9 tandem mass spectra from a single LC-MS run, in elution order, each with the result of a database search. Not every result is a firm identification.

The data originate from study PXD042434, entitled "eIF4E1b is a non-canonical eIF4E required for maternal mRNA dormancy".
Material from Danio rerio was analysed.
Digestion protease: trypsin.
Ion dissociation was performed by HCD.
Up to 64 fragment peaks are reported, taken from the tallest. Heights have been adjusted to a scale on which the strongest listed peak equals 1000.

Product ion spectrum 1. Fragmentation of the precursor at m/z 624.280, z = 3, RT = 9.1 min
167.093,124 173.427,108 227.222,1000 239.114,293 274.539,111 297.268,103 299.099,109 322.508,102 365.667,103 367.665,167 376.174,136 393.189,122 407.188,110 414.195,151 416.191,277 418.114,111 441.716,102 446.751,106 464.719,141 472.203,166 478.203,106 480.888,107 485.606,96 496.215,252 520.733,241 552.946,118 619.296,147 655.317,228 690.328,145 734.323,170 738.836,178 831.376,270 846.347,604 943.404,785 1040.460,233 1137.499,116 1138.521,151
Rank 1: THHKDDPPPPEDDENK
Assignment confidence: 90%
Competing matches: none found
Chemical formula: C78H115N23O31; Cleavages seen: 7 of 15; Source protein: S-phase kinase-associated protein 1 (skp1, Q6PBY8); Residues: 63-78
Peak labels: y7 846.347 | y8 +P 943.404 | y8^2 472.203 | y9 +P 1040.460 | y9^2 520.733 | y10 +P 1137.499 | b2 +TH 239.114 | b3 +H 376.174 | b5 +KD 619.296 | b6 +D 734.323 | b6^2 367.665 | b7 +P 831.376 | b7^2 416.191 | b8^2 +P 464.719 | b7-18^2 407.188 | HKDD internal 496.215

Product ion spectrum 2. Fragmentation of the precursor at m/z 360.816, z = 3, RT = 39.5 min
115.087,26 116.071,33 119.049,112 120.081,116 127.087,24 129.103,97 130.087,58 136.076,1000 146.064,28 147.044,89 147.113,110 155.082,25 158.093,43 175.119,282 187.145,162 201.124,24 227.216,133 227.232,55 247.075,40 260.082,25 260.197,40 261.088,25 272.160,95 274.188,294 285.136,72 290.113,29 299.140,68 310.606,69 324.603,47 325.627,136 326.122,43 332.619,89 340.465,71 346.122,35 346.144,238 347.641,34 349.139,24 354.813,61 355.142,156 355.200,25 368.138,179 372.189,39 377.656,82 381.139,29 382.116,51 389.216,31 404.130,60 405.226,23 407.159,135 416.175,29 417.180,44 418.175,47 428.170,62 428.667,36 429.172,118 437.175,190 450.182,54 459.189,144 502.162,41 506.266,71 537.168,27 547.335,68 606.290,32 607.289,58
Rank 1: YYPTEDVR + a calcium ion in place of two protons (+37.947 Da) (site open)
Assignment confidence: 90%
Competing matches: none found
Source protein: Large ribosomal subunit protein eL6 (rpl6, Q567N5); Residues: 92-99
Peak labels: y1 +R 175.119 | y2 +V 274.188 | y3 +D 389.216 | y6^2 +PTE(ca) 377.656 | y7^2 +Y 459.189 | y1-17 158.093 | y3-17 372.189 | y7-18^2 450.182 | a2 299.140 | parent-18^3 354.813 | parent-17^3 355.142 | Imm-Y 136.076

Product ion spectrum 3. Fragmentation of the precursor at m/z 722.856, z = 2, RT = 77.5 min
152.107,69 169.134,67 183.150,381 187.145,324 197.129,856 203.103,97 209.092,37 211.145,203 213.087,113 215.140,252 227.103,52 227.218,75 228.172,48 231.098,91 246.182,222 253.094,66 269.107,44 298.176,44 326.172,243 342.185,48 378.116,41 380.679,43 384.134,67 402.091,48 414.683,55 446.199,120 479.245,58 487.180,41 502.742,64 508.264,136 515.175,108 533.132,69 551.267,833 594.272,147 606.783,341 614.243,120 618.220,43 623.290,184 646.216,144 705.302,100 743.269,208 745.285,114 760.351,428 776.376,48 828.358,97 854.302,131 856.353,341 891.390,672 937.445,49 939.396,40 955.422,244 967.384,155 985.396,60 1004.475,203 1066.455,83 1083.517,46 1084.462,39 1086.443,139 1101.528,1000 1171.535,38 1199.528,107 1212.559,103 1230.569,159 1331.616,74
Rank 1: LTEPIMHDC[+45.9877]IVK
Assignment confidence: 90%
Competing matches: none found
Source protein: Eukaryotic translation initiation factor 4 gamma 1a isoform X1 (eif4g1a, A0A8M3B020); Residues: 934-945
Peak labels: y2 +VK 246.182 | y4 +C[+45.9877]I 508.264 | y5 +D 623.290 | y6 +H 760.351 | y6^2 380.679 | y7 +M 891.390 | y7^2 446.199 | y8 +I 1004.475 | y8^2 502.742 | y9 +P 1101.528 | y9^2 551.267 | y10 +E 1230.569 | y11 +T 1331.616 | b2 +LT 215.140 | b8 937.445 | b9 +C[+45.9877] 1086.443 | b10 +I 1199.528 | y2-18 228.172 | y9-18 1083.517 | y10-18 1212.559 | y10-18^2 606.783 | b2-18 197.129 | b3-18 326.172 | a2 187.145 | a10 1171.535 | PI-28 internal 183.150 | TE-28 internal 203.103 | EP-18 internal 209.092 | PI internal 211.145 | TE-18 internal 213.087 | EP internal 227.103 | TE internal 231.098 | HD internal 253.094 | MH internal 269.107 | PIM internal 342.185 | DC[+45.9877]I internal 378.116 | MHD internal 384.134 | HDC[+45.9877] internal 402.091 | PIMH internal 479.245 | HDC[+45.9877]I internal 515.175 | MHDC[+45.9877] internal 533.132 | PIMHD internal 594.272 | PIMHDC[+45.9877] internal 743.269

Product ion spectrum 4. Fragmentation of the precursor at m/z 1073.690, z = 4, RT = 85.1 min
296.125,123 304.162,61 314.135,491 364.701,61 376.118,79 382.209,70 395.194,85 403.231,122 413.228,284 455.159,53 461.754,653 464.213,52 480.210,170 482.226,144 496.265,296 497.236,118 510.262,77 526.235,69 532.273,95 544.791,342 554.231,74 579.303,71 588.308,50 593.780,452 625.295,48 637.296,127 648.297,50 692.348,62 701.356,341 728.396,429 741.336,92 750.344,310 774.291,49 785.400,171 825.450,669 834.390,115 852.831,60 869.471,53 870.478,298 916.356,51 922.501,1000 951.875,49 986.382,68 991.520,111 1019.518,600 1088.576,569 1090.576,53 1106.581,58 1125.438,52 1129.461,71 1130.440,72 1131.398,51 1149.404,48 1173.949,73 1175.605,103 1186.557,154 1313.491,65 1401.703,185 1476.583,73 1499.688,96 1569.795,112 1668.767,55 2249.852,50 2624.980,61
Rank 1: EDMPVGQDQC[+45.9877]PDKEEDTDQASMEPAPESPS[+79.9663]PPPVEVER
Assignment confidence: 90%
Competing matches: none found
Source protein: Eukaryotic translation initiation factor 4 gamma 3 isoform X1 (eif4g3b, A0AC58IL91); Residues: 680-717
Peak labels: y2 +ER 304.162 | y3 +V 403.231 | y4 +E 532.273 | y6 +PV 728.396 | y6^2 364.701 | y7 +P 825.450 | y7^2 413.228 | y8 +P 922.501 | y8^2 461.754 | y10 +PS[+79.9663] 1186.557 | y10^2 593.780 | y11^2 +S 637.296 | y13 +PE 1499.688 | y13^2 750.344 | y15^2 +PA 834.390 | b3 +EDM 376.118 | b10 1149.404 | b23 2624.980 | y9-98 991.520 | y9-98^2 496.265 | y10-98 1088.576 | y10-98^2 544.791 | y11-98 1175.605 | y11-98^2 588.308 | y13-98 1401.703 | y13-98^2 701.356 | y13-18^2 741.336 | y15-98 1569.795 | y15-98^2 785.400 | b4-18 455.159 | b5-18 554.231 | b10-18 1131.398 | b20-18^2 1130.440 | b21-18^2 1173.949 | PES-18 internal 296.125 | PES internal 314.135 | PVGQ internal 382.209 | EPAP internal 395.194 | PAPES internal 482.226 | PVGQD internal 497.236 | PVGQDQ internal 625.295

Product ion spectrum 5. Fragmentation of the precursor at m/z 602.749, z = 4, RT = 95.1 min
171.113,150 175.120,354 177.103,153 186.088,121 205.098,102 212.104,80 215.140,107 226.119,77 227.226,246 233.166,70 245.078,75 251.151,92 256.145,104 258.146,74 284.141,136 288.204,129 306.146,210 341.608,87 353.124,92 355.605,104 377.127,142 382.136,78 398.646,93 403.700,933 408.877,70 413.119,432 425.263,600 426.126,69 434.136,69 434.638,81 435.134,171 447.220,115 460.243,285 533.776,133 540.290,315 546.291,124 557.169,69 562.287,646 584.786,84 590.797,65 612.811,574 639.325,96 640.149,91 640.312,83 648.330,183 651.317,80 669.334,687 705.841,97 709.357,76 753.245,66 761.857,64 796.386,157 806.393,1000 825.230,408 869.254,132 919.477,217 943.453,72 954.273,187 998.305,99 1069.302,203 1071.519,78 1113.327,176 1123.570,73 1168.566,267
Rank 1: NAFTC(mmts)FDEDATGFIHEDHLR, carrying an aluminium ion in place of three protons (+23.958 Da) at an undetermined site
Assignment confidence: 40%
Competing matches: something unlisted, probability 60%
Peak labels: y1 +R 175.120 | y2 +L 288.204 | y3 +H 425.263 | y4 +D 540.290 | y5 +E 669.334 | y6 +H 806.393 | y6^2 403.700 | y7 +I 919.477 | y7^2 460.243 | y8^2 +F 533.776 | y9 +G 1123.570 | y9^2 562.287 | y10^2 +T 612.811 | y10^3 408.877 | y11^2 +A 648.330 | y12^2 +D 705.841 | b2 +NA 186.088 | b7 869.254 | b8 +E 998.305 | b9 +D 1113.327 | y5-18 651.317 | y11-18^2 639.325 | y13-17^2 761.857 | GF-28 internal 177.103 | GF internal 205.098 | ED internal 245.078 | IH internal 251.151 | TGF internal 306.146 | HED internal 382.136

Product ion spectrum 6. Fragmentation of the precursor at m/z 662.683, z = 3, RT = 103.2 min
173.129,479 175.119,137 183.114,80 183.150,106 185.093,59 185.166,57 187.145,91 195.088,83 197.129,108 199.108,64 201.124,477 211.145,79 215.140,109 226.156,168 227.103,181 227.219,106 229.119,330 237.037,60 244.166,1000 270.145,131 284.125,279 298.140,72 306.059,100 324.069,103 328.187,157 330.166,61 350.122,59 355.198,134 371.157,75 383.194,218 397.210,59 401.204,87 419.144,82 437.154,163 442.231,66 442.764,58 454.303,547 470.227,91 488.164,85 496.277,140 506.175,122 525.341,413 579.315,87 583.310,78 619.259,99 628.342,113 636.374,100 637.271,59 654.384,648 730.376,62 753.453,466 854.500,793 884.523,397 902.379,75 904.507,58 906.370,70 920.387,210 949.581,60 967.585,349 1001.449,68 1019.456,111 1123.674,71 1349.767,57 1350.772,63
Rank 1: ISSC[+45.9877]LSPEGVLTVEAPLPK
Assignment confidence: 90%
Competing matches: none found
Source protein: Heat shock protein beta-1 (hspb1, A4VAK4); Residues: 160-178
Peak labels: y2 +PK 244.166 | y4 +PL 454.303 | y5 +A 525.341 | y6 +E 654.384 | y7 +V 753.453 | y8 +T 854.500 | y9 +L 967.585 | y11 +GV 1123.674 | y13 +PE 1349.767 | b2 +IS 201.124 | b4 +SC[+45.9877] 437.154 | b6 +LS 637.271 | b9 +PEG 920.387 | b10 +V 1019.456 | y2-18 226.156 | y6-18 636.374 | y9-18 949.581 | b2-18 183.114 | b3-18 270.145 | b4-18 419.144 | b6-18 619.259 | b9-18 902.379 | b10-18 1001.449 | a2 173.129 | PL-28 internal 183.150 | SP internal 185.093 | LT-28 internal 187.145 | LT-18 internal 197.129 | PE-28 internal 199.108 | PL internal 211.145 | LT internal 215.140 | PE internal 227.103 | VE internal 229.119 | SC[+45.9877] internal 237.037 | PEG internal 284.125 | EAP internal 298.140 | SSC[+45.9877]-18 internal 306.059 | SSC[+45.9877] internal 324.069 | TVE internal 330.166 | SC[+45.9877]L internal 350.122 | SPEG internal 371.157 | PEGV internal 383.194 | VEAP internal 397.210 | TVEA internal 401.204 | PEGVL internal 496.277 | y13 M+1 1350.772

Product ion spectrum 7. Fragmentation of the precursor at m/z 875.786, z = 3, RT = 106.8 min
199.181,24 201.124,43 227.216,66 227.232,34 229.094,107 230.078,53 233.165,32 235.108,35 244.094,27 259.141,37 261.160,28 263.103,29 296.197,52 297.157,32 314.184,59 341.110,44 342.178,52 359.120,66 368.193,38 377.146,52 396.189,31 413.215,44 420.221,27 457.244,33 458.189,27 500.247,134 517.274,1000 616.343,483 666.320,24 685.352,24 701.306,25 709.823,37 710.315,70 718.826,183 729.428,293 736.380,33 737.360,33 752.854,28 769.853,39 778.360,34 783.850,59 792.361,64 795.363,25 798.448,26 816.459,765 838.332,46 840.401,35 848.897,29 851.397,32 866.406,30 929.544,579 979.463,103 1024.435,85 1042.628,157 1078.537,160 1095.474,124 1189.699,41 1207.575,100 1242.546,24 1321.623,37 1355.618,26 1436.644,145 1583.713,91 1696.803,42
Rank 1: GGNLASVHDQVENDFLLSLVPGSTR
Assignment confidence: 99%
Competing matches: none found
Chemical formula: C113H181N33O39; Cleavages seen: 18 of 24
Peak labels: y4 420.221 | y5 +P 517.274 | y5^2 259.141 | y6 +V 616.343 | y7 +L 729.428 | y8 +S 816.459 | y9 +L 929.544 | y10 +L 1042.628 | y11 +F 1189.699 | b3 +GGN 229.094 | b4 +L 342.178 | b5 +A 413.215 | b6 +S 500.247 | b8 +VH 736.380 | b9 +D 851.397 | b10 +Q 979.463 | b11 +V 1078.537 | b12 +E 1207.575 | b13 +N 1321.623 | b14 +D 1436.644 | b14^2 718.826 | b15 +F 1583.713 | b15^2 792.361 | b16 +L 1696.803 | b16^2 848.897 | y8-18 798.448 | b5-17 396.189 | b14-18^2 709.823 | b14-17^2 710.315 | b15-17^2 783.850 | a4 314.184 | LS internal 201.124 | ND internal 230.078 | FL-28 internal 233.165 | DF-28 internal 235.108 | DQ internal 244.094 | FL internal 261.160 | DF internal 263.103 | END-18 internal 341.110 | END internal 359.120 | NDF internal 377.146 | VEND internal 458.189

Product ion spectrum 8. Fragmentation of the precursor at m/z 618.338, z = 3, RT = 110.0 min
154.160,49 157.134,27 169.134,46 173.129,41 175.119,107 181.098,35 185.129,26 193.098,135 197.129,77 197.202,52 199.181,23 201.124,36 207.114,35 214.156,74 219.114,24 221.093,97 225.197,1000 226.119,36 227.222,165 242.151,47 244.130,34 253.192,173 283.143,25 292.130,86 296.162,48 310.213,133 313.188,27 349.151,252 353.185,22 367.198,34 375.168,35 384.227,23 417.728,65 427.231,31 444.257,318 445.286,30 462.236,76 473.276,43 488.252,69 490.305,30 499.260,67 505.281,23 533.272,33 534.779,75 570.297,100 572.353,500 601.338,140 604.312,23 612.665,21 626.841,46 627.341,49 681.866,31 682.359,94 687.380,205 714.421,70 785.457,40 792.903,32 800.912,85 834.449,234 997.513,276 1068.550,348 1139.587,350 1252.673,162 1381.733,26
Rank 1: (+26)-LLGYQLAAYFDKPTAR
Assignment confidence: 85%
Competing matches: something unlisted, probability 15%
Cleavages seen: 12 of 15
Peak labels: y1 +R 175.119 | y4 +PTA 444.257 | y5 +K 572.353 | y6 +D 687.380 | y7 +F 834.449 | y7^2 417.728 | y8 +Y 997.513 | y8^2 499.260 | y9 +A 1068.550 | y9^2 534.779 | y10 +A 1139.587 | y10^2 570.297 | y11 +L 1252.673 | y11^2 626.841 | y14^2 +GYQ 800.912 | b2 +(+26)-LL 253.192 | b3 +G 310.213 | b4 +Y 473.276 | b5 +Q 601.338 | b6 +L 714.421 | b7 +A 785.457 | y4-17 427.231 | y12-18^2 681.866 | y12-17^2 682.359 | a2 225.197 | a4 445.286 | parent-17^3 612.665 | LA-28 internal 157.134 | LA internal 185.129 | GY-28 internal 193.098 | QL-28 internal 214.156 | GY internal 221.093 | QL internal 242.151 | DK internal 244.130 | YQ internal 292.130 | QLA internal 313.188 | GYQ internal 349.151 | QLAA internal 384.227 | LGYQ internal 462.236 | FDKP internal 488.252 | y11^2 M+1 627.341

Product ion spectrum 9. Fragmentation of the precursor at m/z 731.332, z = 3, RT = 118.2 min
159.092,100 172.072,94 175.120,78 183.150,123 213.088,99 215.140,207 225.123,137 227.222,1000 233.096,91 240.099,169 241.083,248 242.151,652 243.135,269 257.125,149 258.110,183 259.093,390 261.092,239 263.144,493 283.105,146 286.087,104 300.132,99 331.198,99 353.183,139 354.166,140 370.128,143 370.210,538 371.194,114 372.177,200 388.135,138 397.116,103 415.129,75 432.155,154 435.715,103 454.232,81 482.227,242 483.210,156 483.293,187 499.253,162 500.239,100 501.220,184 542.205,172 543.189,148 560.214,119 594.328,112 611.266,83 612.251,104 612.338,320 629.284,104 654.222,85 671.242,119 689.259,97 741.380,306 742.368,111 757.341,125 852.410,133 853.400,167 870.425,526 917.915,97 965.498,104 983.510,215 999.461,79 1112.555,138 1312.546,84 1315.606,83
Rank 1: IQQLEEELEEEQGNMEML
Assignment confidence: 99%
Competing matches: none found
Chemical formula: C90H146N22O37S2; Cleavages seen: 9 of 17; Source protein: Myosin-11a isoform X1 (myh11a, A0A8M9QFE6); Residues: 1745-1762
Peak labels: y2 +ML 263.144 | b2 +IQ 242.151 | b3 +Q 370.210 | b4 +L 483.293 | b5 +E 612.338 | b6 +E 741.380 | b7 +E 870.425 | b8 +L 983.510 | b9 +E 1112.555 | b2-17 225.123 | b3-17 353.183 | b5-18 594.328 | b7-18 852.410 | b7-17 853.400 | b8-18 965.498 | QGN internal 300.132 | LEE-18 internal 354.166 | EEE-18 internal 370.128 | QLE internal 371.194 | LEE internal 372.177 | EEE internal 388.135 | GNME internal 432.155 | QQLE internal 499.253 | QLEE internal 500.239 | LEEE internal 501.220